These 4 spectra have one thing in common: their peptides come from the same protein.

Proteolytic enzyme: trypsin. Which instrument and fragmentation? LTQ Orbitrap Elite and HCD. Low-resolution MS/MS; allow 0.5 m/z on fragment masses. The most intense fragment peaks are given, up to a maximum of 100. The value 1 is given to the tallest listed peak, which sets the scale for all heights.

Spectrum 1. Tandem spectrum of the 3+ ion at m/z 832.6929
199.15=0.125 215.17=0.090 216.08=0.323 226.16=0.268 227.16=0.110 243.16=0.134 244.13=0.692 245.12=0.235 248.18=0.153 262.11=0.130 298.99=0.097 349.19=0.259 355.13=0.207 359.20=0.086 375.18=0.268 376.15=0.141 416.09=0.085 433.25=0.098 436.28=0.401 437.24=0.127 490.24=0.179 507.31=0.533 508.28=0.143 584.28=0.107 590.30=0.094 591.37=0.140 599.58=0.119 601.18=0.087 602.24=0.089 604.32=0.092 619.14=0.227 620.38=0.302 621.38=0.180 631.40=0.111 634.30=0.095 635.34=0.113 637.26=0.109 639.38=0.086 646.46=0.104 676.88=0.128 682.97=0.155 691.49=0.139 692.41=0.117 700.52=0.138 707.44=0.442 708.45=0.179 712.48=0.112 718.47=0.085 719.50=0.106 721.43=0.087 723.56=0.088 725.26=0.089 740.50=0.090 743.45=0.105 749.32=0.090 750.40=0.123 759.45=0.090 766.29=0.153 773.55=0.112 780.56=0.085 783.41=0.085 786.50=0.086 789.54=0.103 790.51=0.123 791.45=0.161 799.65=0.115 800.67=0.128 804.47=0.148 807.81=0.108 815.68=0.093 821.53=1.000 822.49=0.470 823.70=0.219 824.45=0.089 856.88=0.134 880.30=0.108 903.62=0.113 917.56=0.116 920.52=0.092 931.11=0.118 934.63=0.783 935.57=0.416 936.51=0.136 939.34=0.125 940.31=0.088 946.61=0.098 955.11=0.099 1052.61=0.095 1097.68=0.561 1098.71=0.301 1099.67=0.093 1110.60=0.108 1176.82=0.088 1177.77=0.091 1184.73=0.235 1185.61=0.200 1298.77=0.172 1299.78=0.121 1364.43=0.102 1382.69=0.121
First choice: NEMDEFNGNM[Oxidation]NSYLNSLASTTK
P(correct): 99%
Marked peaks:
a2	216.08
b2-H2O	226.16
b2	244.13
y2	248.18
y3	349.19
b3	375.18
y4	436.28
y4 13C	437.24
b4	490.24
y5	507.31
y5 13C	508.28
b5-NH3	602.24
y6	620.38
b12^2	700.52
y7	707.44
y7 13C	708.45
y13^2	723.56
b6-NH3	749.32
b6	766.29
y14^2	780.56
y8-NH3	804.47
y8	821.53
y8 13C	822.49
b7	880.30
y9-NH3	917.56
y9	934.63
y9 13C	935.57
y10	1097.68
y10 13C	1098.71
y11	1184.73
y11 13C	1185.61
y12	1298.77
y12 13C	1299.78

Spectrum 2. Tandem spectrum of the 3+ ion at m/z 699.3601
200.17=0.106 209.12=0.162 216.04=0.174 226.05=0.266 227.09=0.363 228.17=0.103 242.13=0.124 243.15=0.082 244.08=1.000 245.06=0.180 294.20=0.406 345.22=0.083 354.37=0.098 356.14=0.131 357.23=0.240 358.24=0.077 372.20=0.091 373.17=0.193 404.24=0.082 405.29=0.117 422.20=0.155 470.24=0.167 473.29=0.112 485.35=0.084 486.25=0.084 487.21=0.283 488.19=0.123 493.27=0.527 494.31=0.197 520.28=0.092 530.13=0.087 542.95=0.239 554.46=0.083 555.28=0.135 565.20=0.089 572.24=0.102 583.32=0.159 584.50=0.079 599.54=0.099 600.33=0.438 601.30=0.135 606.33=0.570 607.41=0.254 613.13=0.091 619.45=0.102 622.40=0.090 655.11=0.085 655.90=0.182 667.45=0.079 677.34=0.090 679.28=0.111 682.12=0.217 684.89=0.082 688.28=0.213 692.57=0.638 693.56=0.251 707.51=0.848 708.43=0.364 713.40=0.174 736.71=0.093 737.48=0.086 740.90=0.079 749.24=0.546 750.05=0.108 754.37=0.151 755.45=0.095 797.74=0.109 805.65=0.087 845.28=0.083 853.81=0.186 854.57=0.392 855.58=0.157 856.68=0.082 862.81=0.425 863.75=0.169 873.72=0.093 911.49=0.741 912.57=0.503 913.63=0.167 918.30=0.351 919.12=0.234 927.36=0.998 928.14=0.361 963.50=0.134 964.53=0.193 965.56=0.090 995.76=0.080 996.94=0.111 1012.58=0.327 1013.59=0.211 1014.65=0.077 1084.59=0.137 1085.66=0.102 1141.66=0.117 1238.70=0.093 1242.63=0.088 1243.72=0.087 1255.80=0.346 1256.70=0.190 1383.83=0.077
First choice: DQENIIKNETGFTLAQFK
P(correct): 99%
Marked peaks:
a2	216.04
b2-NH3	227.09
b2	244.08
y2	294.20
y6^2	354.37
b3-NH3	356.14
b3	373.17
y3-H2O	404.24
y3-NH3	405.29
y3	422.20
b4	487.21
b4 13C	488.19
y4	493.27
y4 13C	494.31
b9^2	542.95
b5	600.33
b5 13C	601.30
y5	606.33
y5 13C	607.41
y12^2	692.57
y6	707.51
y6 13C	708.43
b6	713.40
y13^2	749.24
y14^2	805.65
y7	854.57
y7 13C	855.58
y15^2	862.81
y8	911.49
y8 13C	912.57
y16^2	927.36
y9	1012.58
y9 13C	1013.59
b9	1084.59
b9 13C	1085.66
y10	1141.66
b11	1242.63
b11 13C	1243.72
y11	1255.80
y11 13C	1256.70
y12	1383.83

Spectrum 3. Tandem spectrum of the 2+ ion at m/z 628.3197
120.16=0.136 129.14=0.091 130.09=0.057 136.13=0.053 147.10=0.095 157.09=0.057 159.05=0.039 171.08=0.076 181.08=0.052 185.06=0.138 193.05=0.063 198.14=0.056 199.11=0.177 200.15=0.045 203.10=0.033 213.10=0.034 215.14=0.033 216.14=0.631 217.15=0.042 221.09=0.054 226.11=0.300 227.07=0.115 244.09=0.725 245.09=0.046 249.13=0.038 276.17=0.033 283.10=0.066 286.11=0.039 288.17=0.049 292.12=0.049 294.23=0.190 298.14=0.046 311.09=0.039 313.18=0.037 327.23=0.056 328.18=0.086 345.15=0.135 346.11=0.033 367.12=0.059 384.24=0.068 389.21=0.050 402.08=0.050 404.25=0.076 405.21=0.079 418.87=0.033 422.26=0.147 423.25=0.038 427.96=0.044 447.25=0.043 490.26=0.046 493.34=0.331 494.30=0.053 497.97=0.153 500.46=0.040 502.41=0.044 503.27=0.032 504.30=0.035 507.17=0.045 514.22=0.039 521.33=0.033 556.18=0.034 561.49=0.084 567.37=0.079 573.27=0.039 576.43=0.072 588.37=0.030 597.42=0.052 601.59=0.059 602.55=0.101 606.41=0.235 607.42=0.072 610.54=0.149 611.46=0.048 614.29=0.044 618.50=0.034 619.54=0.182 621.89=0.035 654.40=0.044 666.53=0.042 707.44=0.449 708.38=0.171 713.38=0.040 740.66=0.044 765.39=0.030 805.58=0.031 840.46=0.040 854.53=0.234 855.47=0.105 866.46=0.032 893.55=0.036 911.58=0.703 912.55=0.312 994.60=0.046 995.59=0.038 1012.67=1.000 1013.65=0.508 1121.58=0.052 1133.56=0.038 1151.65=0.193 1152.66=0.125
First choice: NETGFTLAQFK
P(correct): 99%
Marked peaks:
imm. F	120.16
y1-H2O	129.14
y1	147.10
a2	216.14
b2-H2O	226.11
b2	244.09
y2	294.23
b3-H2O	327.23
b3-NH3	328.18
b3	345.15
b4-H2O	384.24
y3-H2O	404.25
y3-NH3	405.21
y3	422.26
y3 13C	423.25
y4	493.34
y4 13C	494.30
y9-H2O^2	497.97
a5	521.33
y5-H2O	588.37
y5	606.41
y5 13C	607.42
p-H2O^2	619.54
y6	707.44
y6 13C	708.38
y7	854.53
y7 13C	855.47
y8-H2O	893.55
y8	911.58
y8 13C	912.55
y9-H2O	994.60
y9	1012.67
y9 13C	1013.65

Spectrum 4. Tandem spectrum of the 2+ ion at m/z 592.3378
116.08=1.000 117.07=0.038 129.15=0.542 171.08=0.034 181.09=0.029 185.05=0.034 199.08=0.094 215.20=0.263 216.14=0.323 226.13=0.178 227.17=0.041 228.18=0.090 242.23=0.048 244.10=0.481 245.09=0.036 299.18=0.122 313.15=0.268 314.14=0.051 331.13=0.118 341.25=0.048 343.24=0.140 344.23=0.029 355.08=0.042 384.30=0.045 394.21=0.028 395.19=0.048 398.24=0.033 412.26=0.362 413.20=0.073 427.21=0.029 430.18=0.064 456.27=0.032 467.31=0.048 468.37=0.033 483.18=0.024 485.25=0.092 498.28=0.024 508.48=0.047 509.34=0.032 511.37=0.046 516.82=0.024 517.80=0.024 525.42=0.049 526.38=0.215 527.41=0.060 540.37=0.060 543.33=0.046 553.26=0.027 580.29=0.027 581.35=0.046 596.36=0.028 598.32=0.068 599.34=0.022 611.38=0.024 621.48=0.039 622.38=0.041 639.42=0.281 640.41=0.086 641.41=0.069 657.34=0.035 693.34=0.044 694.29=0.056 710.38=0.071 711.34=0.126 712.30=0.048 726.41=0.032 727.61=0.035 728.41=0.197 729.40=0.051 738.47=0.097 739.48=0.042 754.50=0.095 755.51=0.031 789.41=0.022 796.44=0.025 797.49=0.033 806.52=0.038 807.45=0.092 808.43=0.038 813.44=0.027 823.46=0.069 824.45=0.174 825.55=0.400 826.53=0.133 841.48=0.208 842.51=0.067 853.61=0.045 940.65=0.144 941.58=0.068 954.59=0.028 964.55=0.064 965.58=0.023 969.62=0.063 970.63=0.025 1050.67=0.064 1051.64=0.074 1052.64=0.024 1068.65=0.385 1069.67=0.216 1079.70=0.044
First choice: NESVLNAIKVP
P(correct): 99%
Marked peaks:
y1	116.08
y2	215.20
a2	216.14
b2-H2O	226.13
b2	244.10
b3-H2O	313.15
b3	331.13
y3	343.24
b4-H2O	412.26
b4	430.18
y4	456.27
b9^2	485.25
b5	543.33
b6-H2O	639.42
b6-H2O 13C	640.41
b6	657.34
b7-H2O	710.38
b7-NH3	711.34
b7-NH3 13C	712.30
b7	728.41
b7 13C	729.40
y7	754.50
y7 13C	755.51
a8	813.44
b8-H2O	823.46
b8-NH3	824.45
b8	841.48
b8 13C	842.51
y8	853.61
y9	940.65
b9	969.62
b9 13C	970.63
b10-H2O	1050.67
b10	1068.65
y10	1069.67

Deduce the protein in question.
PpiC-type peptidyl-prolyl cis-trans isomerase (Ccel_0751, B8I7X2, Ruminiclostridium cellulolyticum).

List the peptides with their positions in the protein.
NEMDEFNGNMNSYLNSLASTTK (115-136), DQENIIKNETGFTLAQFK (137-154), NETGFTLAQFK (144-154), NESVLNAIKVP (337-347).

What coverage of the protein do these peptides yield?
51 of its 347 residues (15%).